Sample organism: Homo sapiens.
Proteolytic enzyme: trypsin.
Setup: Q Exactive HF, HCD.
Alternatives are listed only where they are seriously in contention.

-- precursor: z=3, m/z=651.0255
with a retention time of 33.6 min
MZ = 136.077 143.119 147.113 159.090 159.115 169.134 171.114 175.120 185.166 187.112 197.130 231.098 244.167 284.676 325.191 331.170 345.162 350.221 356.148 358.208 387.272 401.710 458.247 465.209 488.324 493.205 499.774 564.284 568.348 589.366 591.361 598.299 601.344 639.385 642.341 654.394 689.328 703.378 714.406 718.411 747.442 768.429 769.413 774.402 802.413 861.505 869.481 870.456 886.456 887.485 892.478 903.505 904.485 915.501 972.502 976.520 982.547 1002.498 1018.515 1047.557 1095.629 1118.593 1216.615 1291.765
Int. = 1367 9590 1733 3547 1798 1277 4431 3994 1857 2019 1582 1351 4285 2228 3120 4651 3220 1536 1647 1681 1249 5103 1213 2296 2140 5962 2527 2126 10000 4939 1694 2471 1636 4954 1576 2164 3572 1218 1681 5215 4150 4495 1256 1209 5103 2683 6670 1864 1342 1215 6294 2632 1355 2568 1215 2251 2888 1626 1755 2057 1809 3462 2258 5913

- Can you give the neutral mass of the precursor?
  1950.055 Da; that is (m/z − 1.00728) times 3.

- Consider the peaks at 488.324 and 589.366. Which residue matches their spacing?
  The interval measures 101.042 and matches threonine (T), residue mass 101.048.

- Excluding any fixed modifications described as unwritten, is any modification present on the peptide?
  Affirmative: formylation on K6.

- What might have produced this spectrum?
  LVHLQK[+27.9949]WDGQETTLVR (0.90)

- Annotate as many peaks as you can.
  175.120 is y1 | 387.272 is y3 | 488.324 is y4 | 589.366 is y5 | 718.411 is y6 | 903.505 is y8 | 1018.515 is y9 | 350.221 is b3 | 591.361 is b5 | 747.442 is b6 | 886.456 is y8-17 | 1216.615 is b10-17 | 185.166 is a2 | 159.090 is immonium W

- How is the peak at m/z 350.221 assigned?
  Assignment for m/z 350.221: b3, i.e. the first 3 residues (LVH), charge 1+.

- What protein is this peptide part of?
  Fatty acid-binding protein, heart (FABP3, P05413), residues 92 to 107.